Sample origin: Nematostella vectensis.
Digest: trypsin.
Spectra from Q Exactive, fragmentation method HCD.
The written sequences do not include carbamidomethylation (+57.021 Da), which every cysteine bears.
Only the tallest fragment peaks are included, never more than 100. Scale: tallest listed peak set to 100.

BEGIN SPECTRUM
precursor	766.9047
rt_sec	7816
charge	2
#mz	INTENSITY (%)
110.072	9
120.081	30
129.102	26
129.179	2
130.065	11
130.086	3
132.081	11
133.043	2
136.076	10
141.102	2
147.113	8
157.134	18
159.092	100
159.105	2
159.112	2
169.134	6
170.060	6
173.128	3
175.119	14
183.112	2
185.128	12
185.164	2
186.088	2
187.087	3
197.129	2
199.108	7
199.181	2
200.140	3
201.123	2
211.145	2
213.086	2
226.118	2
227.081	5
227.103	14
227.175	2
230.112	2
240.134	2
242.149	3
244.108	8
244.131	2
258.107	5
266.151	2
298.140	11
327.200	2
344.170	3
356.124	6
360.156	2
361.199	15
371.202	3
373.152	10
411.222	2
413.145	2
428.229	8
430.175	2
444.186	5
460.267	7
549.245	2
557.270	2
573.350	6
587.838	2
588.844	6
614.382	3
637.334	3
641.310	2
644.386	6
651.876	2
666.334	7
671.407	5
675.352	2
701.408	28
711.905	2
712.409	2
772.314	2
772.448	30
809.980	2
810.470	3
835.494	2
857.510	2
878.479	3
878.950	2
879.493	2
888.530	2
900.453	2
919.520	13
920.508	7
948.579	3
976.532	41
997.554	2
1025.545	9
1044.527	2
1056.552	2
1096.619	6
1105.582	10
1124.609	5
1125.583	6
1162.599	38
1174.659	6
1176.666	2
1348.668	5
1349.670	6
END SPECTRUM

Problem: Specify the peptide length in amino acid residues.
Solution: The peptide has 14 residues.

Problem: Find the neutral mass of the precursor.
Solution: Take the m/z, subtract 1.00728, multiply what remains by 2, and you get 1531.795 Da.

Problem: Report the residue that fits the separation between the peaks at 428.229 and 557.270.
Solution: The spacing comes out at 129.041. That corresponds to glutamate (E), residue mass 129.043.

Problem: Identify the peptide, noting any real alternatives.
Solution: ALWGEGFAGALVWR
Assignment confidence: confident, 99%
Other possibilities: none found

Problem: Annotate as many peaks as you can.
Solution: y1 at 175.12, y2 at 361.20, y3 at 460.27, y4 at 573.35, y5 at 644.39, y6 at 701.41, y7 at 772.45, y8 at 919.52, y9 at 976.53, y10 at 1105.58, y11 at 1162.60, y12 at 1348.67, b2 at 185.13, b4 at 428.23, b5 at 557.27, y2-NH3 at 344.17, y12-NH3(2+) at 666.33, a2 at 157.13, internal-GAL at 242.15, internal-WG at 244.11, internal-WGE at 373.15, internal-WGEG at 430.18, imm(F) at 120.08, imm(W) at 159.09, y12 M+1 at 1349.67

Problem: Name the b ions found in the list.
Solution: b2, b4 and b5.

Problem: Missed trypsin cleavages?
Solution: No missed sites.

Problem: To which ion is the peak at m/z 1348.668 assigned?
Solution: Peak m/z 1348.668 -> y12: the last 12 residues (WGEGFAGALVWR), charge 1+.

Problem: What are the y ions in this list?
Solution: y1, y2, y3, y4, y5, y6, y7, y8, y9, y10, y11 and y12.